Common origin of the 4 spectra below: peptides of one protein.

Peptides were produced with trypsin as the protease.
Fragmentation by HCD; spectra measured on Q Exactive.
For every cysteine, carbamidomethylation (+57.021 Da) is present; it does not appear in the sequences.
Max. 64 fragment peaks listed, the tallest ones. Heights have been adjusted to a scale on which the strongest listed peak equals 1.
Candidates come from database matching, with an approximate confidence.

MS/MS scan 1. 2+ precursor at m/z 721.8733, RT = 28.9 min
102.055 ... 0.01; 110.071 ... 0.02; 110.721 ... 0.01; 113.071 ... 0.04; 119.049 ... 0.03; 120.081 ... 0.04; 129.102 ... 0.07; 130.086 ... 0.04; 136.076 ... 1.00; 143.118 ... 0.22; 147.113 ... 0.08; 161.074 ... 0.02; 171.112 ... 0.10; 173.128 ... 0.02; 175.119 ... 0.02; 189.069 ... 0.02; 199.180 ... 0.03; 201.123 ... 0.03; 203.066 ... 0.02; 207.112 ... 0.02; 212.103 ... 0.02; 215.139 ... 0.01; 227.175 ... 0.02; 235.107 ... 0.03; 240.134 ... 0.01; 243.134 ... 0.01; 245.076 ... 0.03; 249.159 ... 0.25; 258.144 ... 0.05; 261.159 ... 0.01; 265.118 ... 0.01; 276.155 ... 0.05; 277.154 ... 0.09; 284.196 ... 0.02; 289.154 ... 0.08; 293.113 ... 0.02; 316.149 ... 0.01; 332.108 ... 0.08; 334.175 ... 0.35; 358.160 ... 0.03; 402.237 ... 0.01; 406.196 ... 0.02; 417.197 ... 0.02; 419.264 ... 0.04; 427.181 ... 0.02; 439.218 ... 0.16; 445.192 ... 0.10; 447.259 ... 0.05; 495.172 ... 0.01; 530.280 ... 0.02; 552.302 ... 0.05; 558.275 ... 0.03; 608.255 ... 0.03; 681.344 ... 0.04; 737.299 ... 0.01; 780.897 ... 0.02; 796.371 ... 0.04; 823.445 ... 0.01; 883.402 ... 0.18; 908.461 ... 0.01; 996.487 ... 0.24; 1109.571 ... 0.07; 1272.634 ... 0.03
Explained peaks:
mz,ion
102.055,Imm-E
129.102,y1-H2O
130.086,y1-NH3
136.076,Imm-Y
143.118,a2
147.113,y1
171.112,b2
173.128,int IS-CO
199.180,int II-CO
201.123,int IS
203.066,int SD
215.139,int EI-CO
227.175,int II
243.134,int EI
245.076,int DE
249.159,int IY-CO
258.144,y2-H2O
265.118,int YE-CO
276.155,y2
277.154,int IY
293.113,int YE
316.149,int ISD
332.108,int SDE
334.175,b3
358.160,int DEI
406.196,int EIY
419.264,a4
439.218,y3
445.192,int ISDE
447.259,b4
552.302,y4
681.344,y5
796.371,y6
883.402,y7
996.487,y8
1109.571,y9
1272.634,y10
Suggested sequence: GIYIISDEIYEK
Confidence: 0.99
Close rivals: none

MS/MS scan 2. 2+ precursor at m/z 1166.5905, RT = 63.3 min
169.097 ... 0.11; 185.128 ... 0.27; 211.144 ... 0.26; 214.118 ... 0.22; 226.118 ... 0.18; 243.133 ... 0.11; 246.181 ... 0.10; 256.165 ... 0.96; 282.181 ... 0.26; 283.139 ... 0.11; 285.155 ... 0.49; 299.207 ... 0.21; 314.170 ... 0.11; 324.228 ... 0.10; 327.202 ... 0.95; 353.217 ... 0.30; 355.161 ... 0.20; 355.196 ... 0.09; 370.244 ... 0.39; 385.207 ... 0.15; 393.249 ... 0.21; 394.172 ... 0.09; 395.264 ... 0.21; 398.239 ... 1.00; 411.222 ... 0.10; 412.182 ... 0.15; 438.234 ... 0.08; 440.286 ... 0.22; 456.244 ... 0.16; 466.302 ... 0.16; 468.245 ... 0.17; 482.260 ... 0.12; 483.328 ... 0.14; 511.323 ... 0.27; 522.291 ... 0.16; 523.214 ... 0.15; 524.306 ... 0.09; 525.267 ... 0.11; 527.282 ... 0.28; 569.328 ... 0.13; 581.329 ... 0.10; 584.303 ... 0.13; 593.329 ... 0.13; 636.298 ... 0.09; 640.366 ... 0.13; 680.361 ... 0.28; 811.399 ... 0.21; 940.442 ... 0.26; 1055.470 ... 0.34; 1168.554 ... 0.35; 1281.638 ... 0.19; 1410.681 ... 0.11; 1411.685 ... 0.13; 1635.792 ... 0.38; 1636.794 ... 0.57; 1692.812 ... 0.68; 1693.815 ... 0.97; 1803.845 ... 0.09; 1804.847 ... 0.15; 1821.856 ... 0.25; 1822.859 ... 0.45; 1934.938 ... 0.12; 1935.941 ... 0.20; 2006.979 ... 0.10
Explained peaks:
mz,ion
185.128,int AL
226.118,int PQ
243.133,int LE
246.181,y2
256.165,b3
283.139,int GPQ
299.207,a4
314.170,int ALE
327.202,b4
355.161,int PQE
370.244,a5
385.207,int AALE
393.249,y3
398.239,b5
412.182,int EGPQ
468.245,int PQEI
483.328,a6
511.323,b6
522.291,y4
581.329,int PQEII
593.329,y5
640.366,b7
680.361,y6
811.399,y7
940.442,y8
1055.470,y9
1168.554,y10
1281.638,y11
1410.681,y12
1411.685,y12 13C
1635.792,y14
1636.794,y14 13C
1692.812,y15
1693.815,y15 13C
1803.845,y16-H2O
1804.847,y16-H2O 13C
1821.856,y16
1822.859,y16 13C
1934.938,y17
1935.941,y17 13C
Suggested sequence: AALAALEGPQEIIDEMSAEFVK
Confidence: 0.99
Close rivals: none

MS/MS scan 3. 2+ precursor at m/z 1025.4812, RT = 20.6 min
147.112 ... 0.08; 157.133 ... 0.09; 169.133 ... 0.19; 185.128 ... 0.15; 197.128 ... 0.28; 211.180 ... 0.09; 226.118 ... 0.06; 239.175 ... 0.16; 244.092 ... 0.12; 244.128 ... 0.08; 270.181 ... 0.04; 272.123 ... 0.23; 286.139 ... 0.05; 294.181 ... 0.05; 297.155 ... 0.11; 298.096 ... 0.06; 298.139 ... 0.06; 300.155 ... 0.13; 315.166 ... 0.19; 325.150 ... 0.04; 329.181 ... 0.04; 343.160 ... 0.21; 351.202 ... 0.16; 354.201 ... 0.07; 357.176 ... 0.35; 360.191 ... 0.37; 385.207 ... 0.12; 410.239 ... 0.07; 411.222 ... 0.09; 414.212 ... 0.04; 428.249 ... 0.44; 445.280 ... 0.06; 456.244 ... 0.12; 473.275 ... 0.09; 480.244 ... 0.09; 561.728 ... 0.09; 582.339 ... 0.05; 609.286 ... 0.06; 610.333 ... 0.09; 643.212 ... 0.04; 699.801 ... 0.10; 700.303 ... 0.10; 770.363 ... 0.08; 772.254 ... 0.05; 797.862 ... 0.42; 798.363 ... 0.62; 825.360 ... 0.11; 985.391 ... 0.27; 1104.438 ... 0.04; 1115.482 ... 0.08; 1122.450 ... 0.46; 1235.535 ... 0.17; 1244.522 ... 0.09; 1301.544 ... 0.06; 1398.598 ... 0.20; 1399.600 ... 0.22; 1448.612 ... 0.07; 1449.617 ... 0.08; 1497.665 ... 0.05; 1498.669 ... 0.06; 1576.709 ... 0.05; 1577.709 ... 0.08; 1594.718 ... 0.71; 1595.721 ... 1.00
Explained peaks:
mz,ion
147.112,y1
157.133,a2
185.128,b2
244.092,int ADG
272.123,int DGV
294.181,y2
300.155,b3
329.181,a4
343.160,int ADGV
351.202,y3
357.176,b4
360.191,int PVY
414.212,int YIH
428.249,a5
456.244,b5
473.275,int PVYI
480.244,y4
561.728,y9++
609.286,y5
610.333,int PVYIH
699.801,y11++
700.303,y11++ 13C
770.363,int PVYIHC
797.862,y13++
798.363,y13++ 13C
825.360,y7
985.391,y8
1104.438,y9-H2O
1122.450,y9
1235.535,y10
1398.598,y11
1399.600,y11 13C
1497.665,y12
1498.669,y12 13C
1576.709,y13-H2O
1577.709,y13-H2O 13C
1594.718,y13
1595.721,y13 13C
Suggested sequence: LADGVPVYIHCSEEEGFK
Confidence: 0.99
Close rivals: none

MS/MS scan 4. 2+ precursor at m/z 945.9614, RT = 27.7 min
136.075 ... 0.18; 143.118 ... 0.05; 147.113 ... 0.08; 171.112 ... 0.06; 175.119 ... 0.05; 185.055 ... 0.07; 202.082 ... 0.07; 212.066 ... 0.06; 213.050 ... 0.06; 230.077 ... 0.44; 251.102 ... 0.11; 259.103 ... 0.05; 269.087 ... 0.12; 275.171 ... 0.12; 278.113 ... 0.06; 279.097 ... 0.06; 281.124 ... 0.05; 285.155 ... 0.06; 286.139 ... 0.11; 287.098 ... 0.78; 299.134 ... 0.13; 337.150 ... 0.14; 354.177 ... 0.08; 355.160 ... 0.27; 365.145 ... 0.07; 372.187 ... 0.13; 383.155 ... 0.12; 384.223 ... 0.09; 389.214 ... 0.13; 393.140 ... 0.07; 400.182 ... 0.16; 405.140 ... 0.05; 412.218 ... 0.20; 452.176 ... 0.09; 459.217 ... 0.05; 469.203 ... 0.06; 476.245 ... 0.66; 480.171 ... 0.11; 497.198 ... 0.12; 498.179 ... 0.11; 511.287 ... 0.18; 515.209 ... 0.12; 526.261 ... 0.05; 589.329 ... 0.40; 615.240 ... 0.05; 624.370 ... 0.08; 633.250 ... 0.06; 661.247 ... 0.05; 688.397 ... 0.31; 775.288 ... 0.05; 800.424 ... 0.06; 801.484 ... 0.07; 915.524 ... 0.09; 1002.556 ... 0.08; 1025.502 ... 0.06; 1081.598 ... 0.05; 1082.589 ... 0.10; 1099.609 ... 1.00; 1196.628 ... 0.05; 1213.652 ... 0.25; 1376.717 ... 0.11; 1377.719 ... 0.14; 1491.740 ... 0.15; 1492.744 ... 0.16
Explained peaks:
mz,ion
136.075,Imm-Y
143.118,int GL-CO
147.113,y1
171.112,int GL
202.082,a2
212.066,b2-H2O
213.050,b2-NH3
230.077,b2
251.102,int DY-CO
259.103,a3
269.087,b3-H2O
275.171,y3
278.113,int YN
279.097,int DY
281.124,int NPS-H2O
285.155,int NGL
286.139,int GLD
287.098,b3
299.134,int NPS
372.187,y4-NH3
383.155,b4-NH3
389.214,y4
393.140,int DYN
400.182,b4
412.218,int PSNI
459.217,y5-NH3
476.245,y5
497.198,b5-H2O
498.179,b5-NH3
511.287,int PSNIV
515.209,b5
589.329,y6
624.370,int PSNIVI
661.247,b6-NH3
688.397,y7
775.288,b7-NH3
801.484,y8
915.524,y9
1002.556,y10
1081.598,y11-H2O
1082.589,y11-NH3
1099.609,y11
1196.628,y12-NH3
1213.652,y12
1376.717,y13
1377.719,y13 13C
1491.740,y14
1492.744,y14 13C
Suggested sequence: DNGLDYNPSNIVISNGAK
Confidence: 0.99
Close rivals: none

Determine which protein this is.
Aminotransferase (Cthe_0755, A3DDG1, Acetivibrio thermocellus).

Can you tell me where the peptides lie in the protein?
DNGLDYNPSNIVISNGAK (83-100), LADGVPVYIHCSEEEGFK (133-150), GIYIISDEIYEK (196-207), AALAALEGPQEIIDEMSAEFVK (277-298).

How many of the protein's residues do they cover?
Covered residues: 70/395 (18%).